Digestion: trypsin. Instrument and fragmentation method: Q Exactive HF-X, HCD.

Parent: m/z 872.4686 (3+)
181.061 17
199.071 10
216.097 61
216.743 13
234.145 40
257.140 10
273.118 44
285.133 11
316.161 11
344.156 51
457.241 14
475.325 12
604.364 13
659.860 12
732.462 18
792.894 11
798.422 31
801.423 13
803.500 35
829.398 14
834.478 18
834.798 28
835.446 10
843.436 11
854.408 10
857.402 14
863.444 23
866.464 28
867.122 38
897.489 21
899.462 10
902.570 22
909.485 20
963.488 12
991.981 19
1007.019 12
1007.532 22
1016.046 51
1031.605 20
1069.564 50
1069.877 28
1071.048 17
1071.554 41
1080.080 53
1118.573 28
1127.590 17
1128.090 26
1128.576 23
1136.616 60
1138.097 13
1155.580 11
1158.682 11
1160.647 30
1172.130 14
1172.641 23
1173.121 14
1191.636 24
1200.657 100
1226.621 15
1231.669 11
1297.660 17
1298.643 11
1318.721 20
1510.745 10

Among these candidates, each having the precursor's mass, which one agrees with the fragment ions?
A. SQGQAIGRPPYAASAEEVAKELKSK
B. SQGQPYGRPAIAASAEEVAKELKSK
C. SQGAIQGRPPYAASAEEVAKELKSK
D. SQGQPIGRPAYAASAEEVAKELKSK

Answer: C
Series b and y, matched ions: 26 for A, 23 for B, 30 for C and 23 for D.

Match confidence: 99%
Fragment matches: y23++ = 1200.657, b2 = 216.097, y21++ = 1136.616, y20++ = 1080.080, y19++ = 1016.046, b4 = 344.156, b3 = 273.118, y20-NH3++ = 1071.554, y2 = 234.145, y7 = 803.500, b8 = 798.422, y10 = 1160.647, p-H2O+++ = 866.464, b22-H2O++ = 1118.573, y21-NH3++ = 1128.090, b23++ = 1191.636, y22++ isotope = 1172.641, y19-NH3++ = 1007.532, y8 = 902.570, y9 = 1031.605, y17++ = 909.485, y12 = 1318.721, y6 = 732.462, b22++ = 1127.590, b21++ = 1071.048, b13 = 1297.660, b12 = 1226.621, b5 = 457.241, b17++ = 857.402, y22++ = 1172.130, y5 = 604.364, y12++ = 659.860, y4 = 475.325, y11 = 1231.669, a4 = 316.161, b16++ = 792.894, b11 = 1155.580, b2-NH3 = 199.071